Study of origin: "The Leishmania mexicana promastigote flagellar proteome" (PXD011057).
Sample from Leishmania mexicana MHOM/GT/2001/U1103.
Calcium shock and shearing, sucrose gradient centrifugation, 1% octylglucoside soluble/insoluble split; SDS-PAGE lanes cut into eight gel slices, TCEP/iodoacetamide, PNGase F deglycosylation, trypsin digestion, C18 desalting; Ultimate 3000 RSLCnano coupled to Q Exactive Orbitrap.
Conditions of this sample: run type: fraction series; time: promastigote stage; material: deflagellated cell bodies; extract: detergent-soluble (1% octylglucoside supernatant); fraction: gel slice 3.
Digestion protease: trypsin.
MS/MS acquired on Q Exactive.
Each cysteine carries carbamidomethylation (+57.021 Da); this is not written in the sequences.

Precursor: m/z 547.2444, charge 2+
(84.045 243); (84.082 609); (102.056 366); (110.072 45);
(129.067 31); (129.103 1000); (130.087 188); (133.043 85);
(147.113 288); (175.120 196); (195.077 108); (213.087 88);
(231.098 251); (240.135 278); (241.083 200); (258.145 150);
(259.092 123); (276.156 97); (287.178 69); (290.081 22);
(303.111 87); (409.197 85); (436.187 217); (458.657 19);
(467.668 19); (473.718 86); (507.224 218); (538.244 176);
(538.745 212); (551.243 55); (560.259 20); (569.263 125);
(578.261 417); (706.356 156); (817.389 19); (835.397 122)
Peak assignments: 84.045 (Imm-E-H2O); 84.082 (Imm-K-NH3); 102.056 (a1); 129.103 (y1-H2O); 130.087 (y1-NH3); 133.043 (Imm-C(cam)); 147.113 (y1); 231.098 (a2); 241.083 (b2-H2O); 258.145 (y2-H2O); 259.092 (b2); 276.156 (y2); 290.081 (internal-CE); 303.111 (internal-AAC); 409.197 (y7-H2O 2+); 436.187 (y3); 473.718 (y8-H2O 2+); 507.224 (y4); 538.244 (precursor-H2O 2+); 538.745 (precursor-H2O 2+ isotope); 569.263 (b5-H2O); 578.261 (y5); 706.356 (y6); 817.389 (y7-H2O); 835.397 (y7)
Candidates, best first:
1) EEEKAACEK 99%
Calculated mass: 1092.4757 Da | Error: -1.4 ppm | Protein match: Heat shock protein 83-1 (LMXM_32_0312, E9B3L2) | Location: 534-542